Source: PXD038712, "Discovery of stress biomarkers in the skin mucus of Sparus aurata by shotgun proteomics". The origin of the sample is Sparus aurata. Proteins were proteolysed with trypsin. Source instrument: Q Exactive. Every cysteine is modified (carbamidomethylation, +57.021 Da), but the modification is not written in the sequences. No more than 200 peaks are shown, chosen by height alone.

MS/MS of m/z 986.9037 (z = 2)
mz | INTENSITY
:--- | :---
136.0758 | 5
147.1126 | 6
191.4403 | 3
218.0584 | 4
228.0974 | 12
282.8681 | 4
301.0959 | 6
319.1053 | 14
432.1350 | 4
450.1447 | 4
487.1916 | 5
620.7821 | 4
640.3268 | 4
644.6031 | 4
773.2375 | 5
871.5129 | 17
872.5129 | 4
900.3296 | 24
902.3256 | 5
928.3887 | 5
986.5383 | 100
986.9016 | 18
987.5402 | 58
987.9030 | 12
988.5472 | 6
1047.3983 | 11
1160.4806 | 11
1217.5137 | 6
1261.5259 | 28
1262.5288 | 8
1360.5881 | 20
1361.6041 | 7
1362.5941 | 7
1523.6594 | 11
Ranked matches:
1. GCTMYVTLFPCNECAK, carrying a sodium ion in place of a proton (+21.982 Da) at an undetermined site 0.90
Observed mass: 1971.793 Da
Peak assignments: 147.1126 y1; 900.3296 y7; 1047.3983 y8; 1160.4806 y9; 1261.5259 y10; 1360.5881 y11; 1523.6594 y12; 218.0584 b2; 319.1053 b3; 450.1447 b4; 301.0959 b3-H2O; 432.1350 b4-H2O; 986.9016 precursor++; 136.0758 imm Y; 1262.5288 y10 isotope